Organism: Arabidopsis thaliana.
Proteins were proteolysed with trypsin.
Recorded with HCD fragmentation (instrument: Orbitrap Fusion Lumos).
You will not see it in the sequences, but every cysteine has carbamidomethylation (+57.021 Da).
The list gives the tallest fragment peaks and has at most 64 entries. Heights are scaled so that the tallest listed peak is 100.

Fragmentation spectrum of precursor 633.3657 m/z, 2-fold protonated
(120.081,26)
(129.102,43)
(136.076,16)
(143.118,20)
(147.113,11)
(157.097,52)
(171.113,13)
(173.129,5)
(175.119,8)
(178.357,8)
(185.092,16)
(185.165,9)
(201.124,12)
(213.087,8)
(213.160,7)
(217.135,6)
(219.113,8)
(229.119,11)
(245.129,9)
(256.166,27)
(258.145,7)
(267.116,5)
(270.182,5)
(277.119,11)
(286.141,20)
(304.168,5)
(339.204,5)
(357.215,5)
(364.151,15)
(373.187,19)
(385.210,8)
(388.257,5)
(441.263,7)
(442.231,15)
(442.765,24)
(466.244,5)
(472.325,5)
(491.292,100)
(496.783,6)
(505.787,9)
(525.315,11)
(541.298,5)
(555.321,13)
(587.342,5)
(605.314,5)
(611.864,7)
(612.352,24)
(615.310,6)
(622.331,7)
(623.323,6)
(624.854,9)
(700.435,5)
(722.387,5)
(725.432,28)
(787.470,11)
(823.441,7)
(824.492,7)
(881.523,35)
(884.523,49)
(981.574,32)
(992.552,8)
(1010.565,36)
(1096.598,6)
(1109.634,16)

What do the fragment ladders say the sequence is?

The neutral mass is 1264.717 Da for the 2+ precursor at m/z 633.3657.

y series (read from the C-terminus; start 19.018, water plus a proton):
y1 147.113: +128.095 = K
y3 388.257: +241.144 = a gap (could be L/I + Q, in either order)
y4 525.315: +137.058 = H
y5 612.352: +87.037 = S
y6 725.432: +113.080 = L/I
y? 881.523: +156.091 = a gap (could be R, or G + V, in either order)
y? 1010.565: +129.042 = E
y? 1109.634: +99.069 = V
Difference between MH+ and the last y ion: 156.09 = a gap (could be R, or G + V, in either order)

The b-ion series, read from the N-terminus, with a start of 1.007 (one proton):
b? 157.097: +156.090 = a gap (could be R, or G + V, in either order)
b? 256.166: +99.069 = V
b? 385.210: +129.044 = E
b? 442.231: +57.021 = G
b? 541.298: +99.067 = V

Combined: <156.090>VEGVLSH<241.144>K. These steps give only the mass of each gap. Any L could be I.

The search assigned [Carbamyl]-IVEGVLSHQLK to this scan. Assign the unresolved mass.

156.090 Da is [Carbamyl]-I, whose residues add up to 156.090.
241.144 Da is QL, whose residues add up to 241.143.
Total: 1264.714 Da calculated, 1264.717 Da from the precursor.

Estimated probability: 0.85
Annotated peaks: 157.097 is b1, 129.102 is a1, 1010.565 is y9, 881.523 is y8, 725.432 is y6, 256.166 is b2, 612.352 is y5, 286.141 is internal VEG, 1109.634 is y10, 442.231 is b4, 555.321 is y10(2+), 201.124 is internal LS, 229.119 is internal VE, 525.315 is y4, 147.113 is y1, 624.854 is p-17(2+), 505.787 is y9(2+), 185.165 is internal VL-28, 992.552 is y9-18, 385.210 is b3, 441.263 is y8(2+), 213.160 is internal VL, 496.783 is y9-18(2+), 173.129 is internal LS-28, 357.215 is a3, 270.182 is internal GVL, 466.244 is internal LSHQ, 388.257 is y3, 541.298 is b5